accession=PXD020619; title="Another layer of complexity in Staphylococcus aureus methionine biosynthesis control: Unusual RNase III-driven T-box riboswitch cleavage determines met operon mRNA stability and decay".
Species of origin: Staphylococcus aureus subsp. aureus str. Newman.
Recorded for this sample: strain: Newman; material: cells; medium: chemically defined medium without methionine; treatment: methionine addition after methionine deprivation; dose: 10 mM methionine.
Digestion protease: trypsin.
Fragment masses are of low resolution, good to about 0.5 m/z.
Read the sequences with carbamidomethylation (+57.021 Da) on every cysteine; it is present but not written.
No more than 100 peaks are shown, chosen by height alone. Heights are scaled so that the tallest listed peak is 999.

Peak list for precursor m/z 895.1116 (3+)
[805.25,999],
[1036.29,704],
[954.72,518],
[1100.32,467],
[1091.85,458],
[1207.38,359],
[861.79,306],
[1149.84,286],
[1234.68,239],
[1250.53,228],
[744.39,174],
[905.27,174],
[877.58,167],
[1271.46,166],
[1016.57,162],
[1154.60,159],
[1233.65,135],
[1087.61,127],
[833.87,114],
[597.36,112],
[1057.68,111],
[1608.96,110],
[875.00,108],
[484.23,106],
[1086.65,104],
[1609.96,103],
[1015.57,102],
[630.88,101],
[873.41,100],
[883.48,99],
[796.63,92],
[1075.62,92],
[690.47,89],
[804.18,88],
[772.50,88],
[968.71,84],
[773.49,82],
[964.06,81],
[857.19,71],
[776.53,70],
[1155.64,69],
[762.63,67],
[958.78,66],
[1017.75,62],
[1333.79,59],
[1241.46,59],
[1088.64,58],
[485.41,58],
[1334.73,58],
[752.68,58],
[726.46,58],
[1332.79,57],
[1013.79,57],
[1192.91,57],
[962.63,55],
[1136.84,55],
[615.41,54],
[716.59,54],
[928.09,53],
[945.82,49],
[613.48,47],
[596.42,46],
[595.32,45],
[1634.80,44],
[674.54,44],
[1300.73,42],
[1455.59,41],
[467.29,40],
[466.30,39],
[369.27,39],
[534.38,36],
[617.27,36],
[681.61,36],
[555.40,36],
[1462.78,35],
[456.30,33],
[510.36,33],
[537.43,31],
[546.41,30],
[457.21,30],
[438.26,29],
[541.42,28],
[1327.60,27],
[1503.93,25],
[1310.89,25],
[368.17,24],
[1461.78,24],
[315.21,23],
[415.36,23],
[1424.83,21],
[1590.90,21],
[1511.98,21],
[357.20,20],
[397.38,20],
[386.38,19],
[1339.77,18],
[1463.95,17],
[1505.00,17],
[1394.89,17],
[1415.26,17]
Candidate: AAGADVQYVSIPSNGVWYDHIGIDK(+8.01) (99%)
Molecular formula: C115[13C]6H179N29[15N]2O38
Theoretical neutral mass: 2682.3169 Da
Precursor mass error: -1.5 ppm
From protein: Protein DltD (dltD, A0A0H3K6Z5)
Taxon: Staphylococcus aureus
Measured neutral mass: 2682.313 Da
Order taken from the database: G3-D5, P12-S13, N14-V16, W17-D19, H20-K25
Peak identities:
- y6, 690.47
- y9, 1154.60
- y12, 1424.83
- y14, 1608.96
- y15^2+, 861.79
- y16^2+, 905.27
- y17^2+, 954.72
- y18^2+, 1036.29
- y19^2+, 1100.32
- y20^2+, 1149.84
- y23^2+, 1271.46
- b11, 1075.62
- y22-18^2+, 1233.65
- b5-18, 368.17
- b7-18, 595.32
- y7 or y14^2+, 805.25
- y21^2+ or b23^2+, 1207.38
- y9 13C, 1155.64
- y14 13C, 1609.96